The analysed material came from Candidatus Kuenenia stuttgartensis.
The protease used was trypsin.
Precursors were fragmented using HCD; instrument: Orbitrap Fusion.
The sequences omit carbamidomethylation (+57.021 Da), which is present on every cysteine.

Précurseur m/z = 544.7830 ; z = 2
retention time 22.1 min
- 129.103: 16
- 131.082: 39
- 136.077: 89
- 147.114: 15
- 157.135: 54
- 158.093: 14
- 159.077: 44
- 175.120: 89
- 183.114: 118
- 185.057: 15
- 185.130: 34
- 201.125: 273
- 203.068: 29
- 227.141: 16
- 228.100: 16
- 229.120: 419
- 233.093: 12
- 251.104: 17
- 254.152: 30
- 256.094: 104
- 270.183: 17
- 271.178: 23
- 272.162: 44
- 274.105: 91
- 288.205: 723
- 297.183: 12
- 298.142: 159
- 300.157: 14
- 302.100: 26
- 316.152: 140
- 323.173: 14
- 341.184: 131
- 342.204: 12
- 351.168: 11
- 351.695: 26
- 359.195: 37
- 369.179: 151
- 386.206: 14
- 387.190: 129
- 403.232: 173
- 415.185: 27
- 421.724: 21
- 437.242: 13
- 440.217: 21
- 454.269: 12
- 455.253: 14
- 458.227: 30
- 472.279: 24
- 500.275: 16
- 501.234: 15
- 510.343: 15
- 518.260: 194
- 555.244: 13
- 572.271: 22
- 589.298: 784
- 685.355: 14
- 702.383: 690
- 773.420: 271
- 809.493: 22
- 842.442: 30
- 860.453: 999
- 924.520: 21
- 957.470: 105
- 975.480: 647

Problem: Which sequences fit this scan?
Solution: IDSALADDLR, confident

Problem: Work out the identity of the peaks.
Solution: 131.082 (int(SA-28)) | 157.135 (int(AL-28)) | 158.093 (y1-17) | 159.077 (int(SA)) | 175.120 (y1) | 185.057 (int(DS-18)) | 185.130 (int(AL)) | 201.125 (a2) | 203.068 (int(DS)) | 229.120 (b2) | 254.152 (int(SAL-18)) | 256.094 (int(DSA-18)) | 271.178 (y2-17) | 272.162 (int(SAL)) | 274.105 (int(DSA)) | 288.205 (y2) | 298.142 (b3-18) | 300.157 (int(LAD)) | 302.100 (int(ADD)) | 316.152 (b3) | 351.695 (y6(2+)) | 359.195 (a4) | 369.179 (b4-18) | 386.206 (y3-17) | 387.190 (b4) | 403.232 (y3) | 415.185 (int(LADD)) | 421.724 (y8-18(2+)) | 472.279 (a5) | 500.275 (b5) | 501.234 (y4-17) | 518.260 (y4) | 572.271 (y5-17) | 589.298 (y5) | 685.355 (y6-17) | 702.383 (y6) | 773.420 (y7) | 842.442 (y8-18) | 860.453 (y8) | 957.470 (y9-18) | 975.480 (y9)

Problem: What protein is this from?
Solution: Small ribosomal subunit protein uS9 (rpsI, Q1Q7L7, Kuenenia stuttgartiensis), residues 91 to 100.

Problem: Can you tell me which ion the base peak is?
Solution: That peak, m/z 860.453, is y8: the last 8 residues (SALADDLR), charge 1+.

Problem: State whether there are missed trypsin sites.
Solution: Zero missed sites.